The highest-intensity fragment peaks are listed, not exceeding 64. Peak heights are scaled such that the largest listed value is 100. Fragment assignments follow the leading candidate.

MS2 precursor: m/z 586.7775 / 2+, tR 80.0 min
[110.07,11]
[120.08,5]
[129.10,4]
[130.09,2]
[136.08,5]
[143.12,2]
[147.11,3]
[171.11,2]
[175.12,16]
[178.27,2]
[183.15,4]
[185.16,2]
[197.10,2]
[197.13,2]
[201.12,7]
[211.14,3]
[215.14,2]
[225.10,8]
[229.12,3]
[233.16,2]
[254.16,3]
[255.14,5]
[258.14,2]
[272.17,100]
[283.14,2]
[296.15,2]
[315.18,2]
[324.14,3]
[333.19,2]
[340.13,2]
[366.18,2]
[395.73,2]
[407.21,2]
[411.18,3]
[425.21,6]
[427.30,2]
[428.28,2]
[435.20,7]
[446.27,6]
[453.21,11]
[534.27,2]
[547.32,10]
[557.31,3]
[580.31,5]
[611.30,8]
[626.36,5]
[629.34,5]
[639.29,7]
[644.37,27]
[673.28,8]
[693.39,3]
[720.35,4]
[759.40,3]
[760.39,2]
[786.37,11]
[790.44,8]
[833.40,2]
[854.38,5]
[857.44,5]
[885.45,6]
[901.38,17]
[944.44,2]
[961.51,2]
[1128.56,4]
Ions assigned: [(272.17, "y2"), (901.38, "b7"), (175.12, "y1"), (453.21, "b4"), (611.30, "a5"), (225.10, "internal-SH"), (639.29, "b5"), (201.12, "a2"), (435.20, "b4-H2O"), (425.21, "a4"), (255.14, "y2-NH3"), (120.08, "imm. F"), (720.35, "y5"), (229.12, "b2"), (324.14, "internal-HW"), (411.18, "internal-SHW"), (254.16, "y2-H2O"), (944.44, "y7"), (197.10, "internal-SH-CO"), (534.27, "y4"), (296.15, "internal-HW-CO")]
Ranking:
* DISHWFDPR (99%)
Mods: none
Formula: C54H73N15O15
Calculated monoisotopic mass: 1171.5411 Da
Precursor mass error: -0.5 ppm
Intensity explained: 55%
Bonds covered: 5 of 8
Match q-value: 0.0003
Precursor neutral mass: 1171.540 Da
Another precursor seems to contribute: LGYIHSDVLDPTLTGR/3 at m/z 586.31, with b2 171.11, y3 333.19, y4 446.27, y5 547.32, y6 644.37, y7 759.40, b7 786.37, b8 885.45

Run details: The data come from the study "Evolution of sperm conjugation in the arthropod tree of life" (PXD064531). Sample conditions: organism: Cuerna striata; material: spermatostyles (pooled from several males); extract: SDS-PAGE gel slice, in-gel tryptic digest; fraction: gel slice 3. Enzymatic digestion was performed using trypsin. The peptides were measured on Orbitrap Fusion Lumos.